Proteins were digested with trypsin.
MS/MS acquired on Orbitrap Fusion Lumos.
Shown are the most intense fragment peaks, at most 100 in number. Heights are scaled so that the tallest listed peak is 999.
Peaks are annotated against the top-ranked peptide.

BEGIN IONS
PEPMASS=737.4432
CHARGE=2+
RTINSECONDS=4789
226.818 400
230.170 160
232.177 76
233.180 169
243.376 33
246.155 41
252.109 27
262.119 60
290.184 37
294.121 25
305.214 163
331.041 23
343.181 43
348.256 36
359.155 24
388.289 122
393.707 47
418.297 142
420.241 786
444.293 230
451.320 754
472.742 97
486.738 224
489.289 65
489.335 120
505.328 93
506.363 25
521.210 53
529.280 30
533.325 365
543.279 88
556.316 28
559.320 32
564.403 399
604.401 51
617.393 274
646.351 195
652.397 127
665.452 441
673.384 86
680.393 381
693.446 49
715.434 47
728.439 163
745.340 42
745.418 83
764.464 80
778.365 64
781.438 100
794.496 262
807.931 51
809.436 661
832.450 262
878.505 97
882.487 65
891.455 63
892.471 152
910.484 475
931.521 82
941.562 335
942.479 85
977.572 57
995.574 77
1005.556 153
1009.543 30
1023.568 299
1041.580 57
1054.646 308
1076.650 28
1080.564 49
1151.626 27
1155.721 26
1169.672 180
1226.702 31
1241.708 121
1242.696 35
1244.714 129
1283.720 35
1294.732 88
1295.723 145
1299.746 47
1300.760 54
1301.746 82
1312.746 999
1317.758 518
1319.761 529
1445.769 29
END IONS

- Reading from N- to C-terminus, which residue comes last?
  K = lysine.

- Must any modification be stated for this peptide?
  Yes. Mods: a TMTpro tag on the N-terminus and a TMTpro tag on K7.

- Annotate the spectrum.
  y1 451.320
y2 564.403
y3 665.452
y4 794.496
y5 941.562
y6 1054.646
b1 420.241
b2 533.325
b3 680.393
b4 809.436
b5 910.484
b6 1023.568
b5-H2O 892.471
b6-H2O 1005.556
a2 505.328
a3 652.397
a4 781.438
a5 882.487
a6 995.574
precursor-H2O 2+ 728.439
cleaved tag 305.214

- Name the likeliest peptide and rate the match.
  * (tmtpro)-DLFETLK(tmtpro), 99%
Apparently also in the isolation window: (tmtpro)-IAQFNVVSEAHNEGTIVSVSDGVIR, charge 4, m/z 737.15; its peaks: y4 444.293, b2 489.335, y5 559.320, b3 617.393, y6 646.351, y7 745.418, b4 764.464, y8 832.450, b5 878.505, y9 931.521, b6 977.572